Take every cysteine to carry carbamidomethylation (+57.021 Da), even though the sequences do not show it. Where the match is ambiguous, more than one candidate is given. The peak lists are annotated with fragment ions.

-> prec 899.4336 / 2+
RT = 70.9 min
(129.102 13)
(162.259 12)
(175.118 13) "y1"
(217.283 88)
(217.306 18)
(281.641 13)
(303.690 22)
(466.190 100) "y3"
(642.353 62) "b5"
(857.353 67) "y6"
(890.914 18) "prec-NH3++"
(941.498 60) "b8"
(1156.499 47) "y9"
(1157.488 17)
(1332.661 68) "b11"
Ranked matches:
* RKEIDLADYLDMCR | very likely, 90%
Mods: only the fixed ones; Mass error: -1.3 ppm; Protein: Isoleucine--tRNA ligase (ileS, Q8DVD3); Residues: 112-125; Organism: Streptococcus mutans; Stretches of unproven order: R1-D5, L6-D8, Y9-D11, M12-C13

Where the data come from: The origin of the sample is Streptococcus mutans serotype C. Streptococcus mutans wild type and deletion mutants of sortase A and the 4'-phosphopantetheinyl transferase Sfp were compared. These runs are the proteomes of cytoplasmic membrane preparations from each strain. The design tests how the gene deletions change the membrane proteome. Experimental condition: material: cytoplasmic membrane; medium: Terleckyj defined medium; genotype: wild type. Cleavage enzyme: trypsin. Instrument | Q Exactive HF.